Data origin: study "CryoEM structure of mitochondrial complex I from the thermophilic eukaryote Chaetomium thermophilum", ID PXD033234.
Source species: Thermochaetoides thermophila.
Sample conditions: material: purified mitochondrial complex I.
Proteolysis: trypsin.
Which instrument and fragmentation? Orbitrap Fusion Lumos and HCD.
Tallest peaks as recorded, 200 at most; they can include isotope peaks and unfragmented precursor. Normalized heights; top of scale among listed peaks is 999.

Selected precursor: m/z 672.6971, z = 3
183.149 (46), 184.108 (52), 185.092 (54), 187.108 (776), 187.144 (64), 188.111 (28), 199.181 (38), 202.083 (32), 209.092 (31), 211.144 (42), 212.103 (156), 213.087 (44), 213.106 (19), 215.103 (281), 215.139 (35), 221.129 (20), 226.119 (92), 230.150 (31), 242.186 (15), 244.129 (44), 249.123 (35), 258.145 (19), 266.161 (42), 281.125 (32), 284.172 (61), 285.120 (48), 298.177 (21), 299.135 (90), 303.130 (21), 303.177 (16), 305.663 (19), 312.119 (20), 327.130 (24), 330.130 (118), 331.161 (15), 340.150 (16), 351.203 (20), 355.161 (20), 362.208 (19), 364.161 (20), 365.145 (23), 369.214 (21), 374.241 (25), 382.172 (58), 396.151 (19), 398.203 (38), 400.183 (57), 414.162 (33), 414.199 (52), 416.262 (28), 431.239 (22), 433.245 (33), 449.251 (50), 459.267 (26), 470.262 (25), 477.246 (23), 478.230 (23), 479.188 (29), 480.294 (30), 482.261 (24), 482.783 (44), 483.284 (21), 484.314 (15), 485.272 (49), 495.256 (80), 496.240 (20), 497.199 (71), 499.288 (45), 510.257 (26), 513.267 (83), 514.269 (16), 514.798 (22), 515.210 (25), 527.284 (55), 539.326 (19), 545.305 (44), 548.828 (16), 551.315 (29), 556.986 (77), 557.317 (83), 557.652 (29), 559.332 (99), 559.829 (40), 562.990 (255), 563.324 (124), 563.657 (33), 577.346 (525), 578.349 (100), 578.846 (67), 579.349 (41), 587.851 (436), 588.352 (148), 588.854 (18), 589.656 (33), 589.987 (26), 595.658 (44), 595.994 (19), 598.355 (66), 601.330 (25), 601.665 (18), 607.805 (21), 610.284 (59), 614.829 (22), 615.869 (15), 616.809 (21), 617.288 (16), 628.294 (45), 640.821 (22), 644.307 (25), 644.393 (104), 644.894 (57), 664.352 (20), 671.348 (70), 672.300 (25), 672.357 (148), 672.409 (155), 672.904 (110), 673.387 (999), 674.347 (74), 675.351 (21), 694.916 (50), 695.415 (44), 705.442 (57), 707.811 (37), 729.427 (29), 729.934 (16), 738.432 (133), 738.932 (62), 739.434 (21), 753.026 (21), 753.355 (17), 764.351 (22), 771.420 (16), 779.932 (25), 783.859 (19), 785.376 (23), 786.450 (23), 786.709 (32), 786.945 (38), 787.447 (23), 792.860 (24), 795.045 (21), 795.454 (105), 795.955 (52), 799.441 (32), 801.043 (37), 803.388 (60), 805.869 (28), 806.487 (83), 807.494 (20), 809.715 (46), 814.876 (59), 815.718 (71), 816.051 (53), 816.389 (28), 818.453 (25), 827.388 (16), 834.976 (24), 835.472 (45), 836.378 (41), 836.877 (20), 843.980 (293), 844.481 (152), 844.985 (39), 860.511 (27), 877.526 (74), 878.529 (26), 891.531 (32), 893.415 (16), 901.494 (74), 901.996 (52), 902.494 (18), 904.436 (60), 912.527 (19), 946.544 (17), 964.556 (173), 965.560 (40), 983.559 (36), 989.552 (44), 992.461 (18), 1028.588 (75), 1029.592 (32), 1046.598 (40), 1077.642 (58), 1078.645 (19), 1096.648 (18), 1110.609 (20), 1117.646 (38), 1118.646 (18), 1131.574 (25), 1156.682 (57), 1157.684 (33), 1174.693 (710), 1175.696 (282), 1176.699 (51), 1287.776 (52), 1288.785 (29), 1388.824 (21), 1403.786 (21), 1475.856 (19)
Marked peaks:
* 284.17 = y(2)
* 480.29 = y(4)
* 577.35 = y(5)
* 705.44 = y(6)
* 806.49 = y(7)
* 877.53 = y(8)
* 964.56 = y(9)
* 482.78 = y(9)^2
* 1077.64 = y(10)
* 539.33 = y(10)^2
* 1174.69 = y(11)
* 587.85 = y(11)^2
* 1287.78 = y(12)
* 644.39 = y(12)^2
* 1388.82 = y(13)
* 694.92 = y(13)^2
* 1475.86 = y(14)
* 738.43 = y(14)^2
* 795.45 = y(15)^2
* 843.98 = y(16)^2
* 562.99 = y(16)^3
* 901.49 = y(17)^2
* 601.33 = y(17)^3
* 215.10 = b(2)
* 330.13 = b(3)
* 266.16 = y(2)-H2O
* 946.54 = y(9)-H2O
* 1156.68 = y(11)-H2O
* 729.43 = y(14)-H2O^2
* 786.45 = y(15)-H2O^2
* 786.95 = y(15)-NH3^2
* 834.98 = y(16)-H2O^2
* 835.47 = y(16)-NH3^2
* 312.12 = b(3)-H2O
* 187.11 = a(2)
* 183.15 = int(LP-CO)
* 184.11 = int(PN-CO)
* 185.09 = int(DP-CO)
* 187.14 = int(TL-CO)
* 202.08 = int(NS)
* 211.14 = int(LP)
* 212.10 = int(PN)
* 213.09 = int(DP)
* 215.14 = int(TL)
* 230.15 = int(TK)
* 281.13 = int(PNS-H2O)
* 285.12 = int(NST-H2O)
* 298.18 = int(PLS)
* 299.14 = int(PNS)
* 303.13 = int(NST)
* 327.13 = int(DPN)
* 369.21 = int(PLSA)
* 400.18 = int(PNST)
* 414.16 = int(DPNS)
* 431.24 = int(PPVH)
* 470.26 = int(PLSAT)
* 513.27 = int(PNSTL)
* 598.36 = int(PLSATK)
* 188.11 = a(2)+i
* 213.11 = int(PN)+i
* 483.28 = y(9)^2+i
* 514.27 = int(PNSTL)+i
* 563.32 = y(16)^3+i
* 563.66 = y(16)^3+2i
* 578.35 = y(5)+i
* 579.35 = y(5)+2i
* 588.35 = y(11)^2+i
* 588.85 = y(11)^2+2i
* 601.67 = y(17)^3+i
* 644.89 = y(12)^2+i
* 695.42 = y(13)^2+i
* 729.93 = y(14)-H2O^2+i
* 738.93 = y(14)^2+i
* 739.43 = y(14)^2+2i
* 787.45 = y(15)-NH3^2+i
* 795.96 = y(15)^2+i
* 807.49 = y(7)+i
* 844.48 = y(16)^2+i
* 844.99 = y(16)^2+2i
* 878.53 = y(8)+i
* 902.00 = y(17)^2+i
* 902.49 = y(17)^2+2i
* 965.56 = y(9)+i
* 1078.65 = y(10)+i
* 1157.68 = y(11)-H2O+i
* 1175.70 = y(11)+i
* 1176.70 = y(11)+2i
* 1288.79 = y(12)+i
Hits:
#1 DVDPNSTLPLSATKPPVHK | confident, 99%
Molecular formula: C89H146N24O29; Calculated monoisotopic mass: 2015.0688 Da; Precursor error: +0.4 ppm; Matched intensity: 60%; Bond coverage: 15 of 18; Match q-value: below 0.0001; Protein: D-lactate dehydrogenase (cytochrome) (CTHT_0073400, G0SHU4); Location: 117-135; Organism: Chaetomium thermophilum